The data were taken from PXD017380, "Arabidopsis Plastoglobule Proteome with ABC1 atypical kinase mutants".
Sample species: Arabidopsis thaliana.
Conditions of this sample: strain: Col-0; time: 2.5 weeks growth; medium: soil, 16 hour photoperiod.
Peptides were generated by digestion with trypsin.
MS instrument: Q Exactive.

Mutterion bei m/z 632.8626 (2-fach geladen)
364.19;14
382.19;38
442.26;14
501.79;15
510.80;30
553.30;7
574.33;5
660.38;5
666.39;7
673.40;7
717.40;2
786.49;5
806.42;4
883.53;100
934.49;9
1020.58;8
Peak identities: y5 574.33; y6 +V 673.40; y7 +I 786.49; y8 +P 883.53; y8^2 442.26; y9 +H 1020.58; y9^2 510.80; b3 +MIH 382.19; b7 806.42; b8 +Q 934.49; y9-H2O^2 501.79; b3-H2O 364.19; internal PIVDQ 553.30
Possible sequences:
* MIHPIVDQLAK, secure
Explained intensity: 95%
Bond coverage: 7 of 10